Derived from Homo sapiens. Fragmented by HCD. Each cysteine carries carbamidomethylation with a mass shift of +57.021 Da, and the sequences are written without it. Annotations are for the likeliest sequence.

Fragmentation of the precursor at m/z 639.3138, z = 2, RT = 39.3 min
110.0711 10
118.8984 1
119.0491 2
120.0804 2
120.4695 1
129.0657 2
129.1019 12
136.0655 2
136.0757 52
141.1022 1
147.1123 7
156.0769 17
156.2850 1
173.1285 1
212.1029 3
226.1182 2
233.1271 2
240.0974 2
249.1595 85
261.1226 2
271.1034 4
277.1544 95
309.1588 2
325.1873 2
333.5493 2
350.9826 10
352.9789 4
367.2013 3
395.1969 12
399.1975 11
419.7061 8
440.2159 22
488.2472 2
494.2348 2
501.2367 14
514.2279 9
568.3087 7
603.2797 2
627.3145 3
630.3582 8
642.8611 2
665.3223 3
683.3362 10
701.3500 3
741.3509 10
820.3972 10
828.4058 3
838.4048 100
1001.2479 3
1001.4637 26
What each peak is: 110.07 immonium H, 136.08 immonium Y, 156.08 y1+, 212.10 internal PN, 233.13 internal YP-CO, 249.16 a2+, 261.12 internal YP, 271.10 y2+, 277.15 b2+, 325.19 internal PNI, 399.20 y3+, 419.71 y7++, 440.22 b3+, 488.25 internal LYPN, 501.24 y8++, 514.23 y4+, 568.31 internal PNIDK, 627.31 y5+, 683.34 internal PNIDKD, 741.35 y6+, 820.40 y7-H2O+, 838.40 y7+, 1001.46 y8+
Peptide matches:
1) YLYPNIDKDH (prob. 99%)
Chemical formula: C59H84N14O18
Intensity explained: 84%
Cleavages seen: 8 of 9
Source protein: Signal transducer and activator of transcription 1-alpha/beta (STAT1, P42224)
Position in protein: 666-675
Protein's organism: Homo sapiens